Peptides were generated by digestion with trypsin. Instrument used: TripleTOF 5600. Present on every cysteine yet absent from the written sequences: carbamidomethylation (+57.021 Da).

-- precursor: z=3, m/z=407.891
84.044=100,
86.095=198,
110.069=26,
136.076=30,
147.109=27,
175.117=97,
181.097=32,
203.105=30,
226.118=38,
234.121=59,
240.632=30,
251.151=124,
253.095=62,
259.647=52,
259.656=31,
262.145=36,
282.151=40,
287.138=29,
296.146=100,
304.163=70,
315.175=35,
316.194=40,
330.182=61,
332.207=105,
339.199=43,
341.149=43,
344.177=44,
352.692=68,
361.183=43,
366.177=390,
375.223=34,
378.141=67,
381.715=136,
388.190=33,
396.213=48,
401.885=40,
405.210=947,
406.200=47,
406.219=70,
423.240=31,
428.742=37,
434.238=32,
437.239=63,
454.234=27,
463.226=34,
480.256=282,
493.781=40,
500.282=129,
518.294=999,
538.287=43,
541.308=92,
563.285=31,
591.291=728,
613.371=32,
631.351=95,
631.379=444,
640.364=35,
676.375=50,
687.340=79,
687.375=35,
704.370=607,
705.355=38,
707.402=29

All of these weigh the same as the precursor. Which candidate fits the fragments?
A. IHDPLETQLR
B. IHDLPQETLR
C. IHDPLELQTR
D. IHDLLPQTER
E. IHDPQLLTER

E, i.e. IHDPQLLTER.

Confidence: 0.99
Matched peaks: 84.044 (immonium E-H2O) | 86.095 (immonium L/I) | 110.069 (immonium H) | 175.117 (y1+) | 203.105 (y3++) | 226.118 (int. PQ) | 251.151 (b2+) | 253.095 (int. HD) | 259.647 (y4++) | 287.138 (y2-NH3+) | 296.146 (b5++) | 304.163 (y2+) | 316.194 (y5++) | 344.177 (b6-NH3++) | 352.692 (b6++) | 366.177 (b3+) | 388.190 (y3-NH3+) | 401.885 (prec-H2O+++) | 405.210 (y3+) | 428.742 (y7++) | 463.226 (b4+) | 500.282 (y4-H2O+) | 518.294 (y4+) | 591.291 (b5+) | 613.371 (y5-H2O+) | 631.379 (y5+) | 676.375 (a6+) | 687.340 (b6-NH3+) | 704.370 (b6+)